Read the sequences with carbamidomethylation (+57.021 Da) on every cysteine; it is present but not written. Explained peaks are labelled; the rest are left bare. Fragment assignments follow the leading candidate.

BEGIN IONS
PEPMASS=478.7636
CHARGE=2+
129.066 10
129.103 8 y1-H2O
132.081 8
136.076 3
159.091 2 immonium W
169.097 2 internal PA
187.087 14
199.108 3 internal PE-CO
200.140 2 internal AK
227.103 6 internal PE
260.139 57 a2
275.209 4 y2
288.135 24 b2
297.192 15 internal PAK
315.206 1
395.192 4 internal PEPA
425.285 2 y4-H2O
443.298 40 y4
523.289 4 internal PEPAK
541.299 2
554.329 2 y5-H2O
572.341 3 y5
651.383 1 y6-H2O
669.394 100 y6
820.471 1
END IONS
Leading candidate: TWPEPAKK, probability 99%
Molecular formula: C45H69N11O12 | Monoisotopic mass: 955.5127 Da | Observed mass: 955.513 Da

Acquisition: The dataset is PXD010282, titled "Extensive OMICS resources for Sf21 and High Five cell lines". Species in the dataset: Spodoptera frugiperda and Trichoplusia ni. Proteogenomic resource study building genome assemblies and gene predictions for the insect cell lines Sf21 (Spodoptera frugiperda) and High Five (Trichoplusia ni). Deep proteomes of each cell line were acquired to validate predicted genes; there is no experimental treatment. The sample: strain: High Five; material: cells; extract: tryptic peptides, high pH reversed-phase prefractionated; method: MaxQuant Andromeda peak list, HCD FTMS. The proteins underwent trypsin digestion. The software merged each recognised isotope cluster into one peak at charge 1.